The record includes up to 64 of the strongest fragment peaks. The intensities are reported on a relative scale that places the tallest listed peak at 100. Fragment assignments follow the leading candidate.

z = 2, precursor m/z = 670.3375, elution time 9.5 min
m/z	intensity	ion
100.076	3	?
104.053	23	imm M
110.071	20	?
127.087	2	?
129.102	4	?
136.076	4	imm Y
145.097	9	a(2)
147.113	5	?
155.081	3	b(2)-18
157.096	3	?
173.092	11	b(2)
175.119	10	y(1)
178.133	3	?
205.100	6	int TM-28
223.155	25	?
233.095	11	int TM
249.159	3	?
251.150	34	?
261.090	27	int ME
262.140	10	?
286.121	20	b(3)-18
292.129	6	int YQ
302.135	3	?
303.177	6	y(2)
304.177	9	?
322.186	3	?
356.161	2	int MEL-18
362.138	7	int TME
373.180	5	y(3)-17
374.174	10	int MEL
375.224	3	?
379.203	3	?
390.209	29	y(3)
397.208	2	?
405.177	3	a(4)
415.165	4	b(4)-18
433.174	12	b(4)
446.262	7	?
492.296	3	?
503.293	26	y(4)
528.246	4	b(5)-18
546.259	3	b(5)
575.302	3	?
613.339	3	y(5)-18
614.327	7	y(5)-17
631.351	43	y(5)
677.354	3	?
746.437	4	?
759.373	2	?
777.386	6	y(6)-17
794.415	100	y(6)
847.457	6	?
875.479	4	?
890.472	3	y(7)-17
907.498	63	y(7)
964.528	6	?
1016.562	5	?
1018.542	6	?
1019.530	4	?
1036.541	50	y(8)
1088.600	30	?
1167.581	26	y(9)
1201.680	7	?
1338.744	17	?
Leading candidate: ATMELYQISQR [99%]
Mods: none
Calculated mass: 1338.6602 Da
Intensity explained: 69%
Cleavages seen: 9 of 10
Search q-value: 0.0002
Observed mass: 1338.660 Da

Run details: Conditions of this sample: material: cells. The digesting enzyme was trypsin. The instrument in this experiment was Orbitrap Fusion Lumos.